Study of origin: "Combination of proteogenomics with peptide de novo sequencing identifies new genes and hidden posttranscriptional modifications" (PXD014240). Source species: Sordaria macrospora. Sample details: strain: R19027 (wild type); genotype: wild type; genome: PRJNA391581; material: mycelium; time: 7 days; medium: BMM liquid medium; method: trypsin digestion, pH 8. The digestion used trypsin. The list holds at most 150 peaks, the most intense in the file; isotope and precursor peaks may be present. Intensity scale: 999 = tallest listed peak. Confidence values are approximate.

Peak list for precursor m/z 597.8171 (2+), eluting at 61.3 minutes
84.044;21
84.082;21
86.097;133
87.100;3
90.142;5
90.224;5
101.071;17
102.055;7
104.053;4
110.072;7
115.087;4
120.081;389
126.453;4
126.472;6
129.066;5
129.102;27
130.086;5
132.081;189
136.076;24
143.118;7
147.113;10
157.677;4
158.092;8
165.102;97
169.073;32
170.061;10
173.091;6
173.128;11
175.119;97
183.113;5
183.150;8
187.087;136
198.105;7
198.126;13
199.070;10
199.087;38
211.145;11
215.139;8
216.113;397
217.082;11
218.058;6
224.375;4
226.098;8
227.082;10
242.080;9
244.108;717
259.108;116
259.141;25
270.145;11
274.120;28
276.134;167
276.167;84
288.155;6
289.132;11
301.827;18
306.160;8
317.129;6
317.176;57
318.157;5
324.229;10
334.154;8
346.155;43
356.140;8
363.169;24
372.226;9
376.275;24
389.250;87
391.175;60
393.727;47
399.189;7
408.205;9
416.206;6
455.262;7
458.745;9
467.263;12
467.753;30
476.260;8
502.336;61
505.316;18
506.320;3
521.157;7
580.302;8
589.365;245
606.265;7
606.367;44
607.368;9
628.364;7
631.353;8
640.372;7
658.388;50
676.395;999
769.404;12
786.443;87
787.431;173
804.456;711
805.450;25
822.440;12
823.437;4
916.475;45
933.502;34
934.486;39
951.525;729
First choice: GWFQSSLLTR - secure
Modifications: none
Elemental formula: C55H83N15O15
Share of listed intensity explained: 79%
Cleavages seen: 8 of 9
Organism: Sordaria macrospora
Matched peaks: 84.044 -> immonium Q-NH3, 86.097 -> immonium L/I, 87.100 -> immonium L/I iso1, 101.071 -> immonium Q, 120.081 -> immonium F, 158.092 -> y1-NH3, 175.119 -> y1, 215.139 -> internal-LT, 216.113 -> a2, 226.098 -> b2-H2O, 244.108 -> b2, 259.141 -> y2-NH3, 270.145 -> internal-SSL-H2O, 276.134 -> internal-FQ, 276.167 -> y2, 288.155 -> internal-SSL, 306.160 -> internal-WF-CO, 334.154 -> internal-WF, 363.169 -> internal-FQS, 372.226 -> y3-NH3, 389.250 -> y3, 391.175 -> b3, 393.727 -> y7-H2O++, 467.263 -> y8-H2O++, 467.753 -> y8-NH3++, 502.336 -> y4, 589.365 -> y5, 606.265 -> b5, 658.388 -> y6-H2O, 676.395 -> y6, 786.443 -> y7-H2O, 787.431 -> y7-NH3, 804.456 -> y7, 951.525 -> y8